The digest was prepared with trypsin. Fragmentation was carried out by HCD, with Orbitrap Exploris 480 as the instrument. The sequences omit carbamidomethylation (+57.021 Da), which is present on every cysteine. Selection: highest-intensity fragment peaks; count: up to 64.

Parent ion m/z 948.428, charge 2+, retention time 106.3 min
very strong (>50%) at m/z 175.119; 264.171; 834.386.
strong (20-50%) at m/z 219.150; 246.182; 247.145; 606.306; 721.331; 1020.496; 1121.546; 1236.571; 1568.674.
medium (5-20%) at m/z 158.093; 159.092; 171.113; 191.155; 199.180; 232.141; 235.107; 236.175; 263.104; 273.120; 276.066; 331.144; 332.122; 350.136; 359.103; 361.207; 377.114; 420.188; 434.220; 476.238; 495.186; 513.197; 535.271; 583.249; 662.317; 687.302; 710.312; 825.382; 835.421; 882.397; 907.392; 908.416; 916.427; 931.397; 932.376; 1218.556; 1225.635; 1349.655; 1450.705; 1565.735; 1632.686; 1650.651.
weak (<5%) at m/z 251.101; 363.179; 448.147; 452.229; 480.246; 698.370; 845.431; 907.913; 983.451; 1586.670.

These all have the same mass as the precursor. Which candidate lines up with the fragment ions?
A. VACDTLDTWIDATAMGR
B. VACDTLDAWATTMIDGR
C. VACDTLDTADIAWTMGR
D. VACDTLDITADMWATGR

Option A: VACDTLDTWIDATAMGR.

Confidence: strong
Fragment matches: 158.093: y1-NH3; 159.092: imm W; 171.113: b2; 175.119: y1; 232.141: y2; 331.144: b3; 359.103: internal CDT-H2O; 363.179: y3; 377.114: internal CDT; 434.220: y4; 448.147: internal ACDT; 535.271: y5; 606.306: y6; 721.331: y7; 1020.496: y9; 1121.546: y10; 1218.556: y11-H2O; 1236.571: y11; 1349.655: y12; 1450.705: y13; 1565.735: y14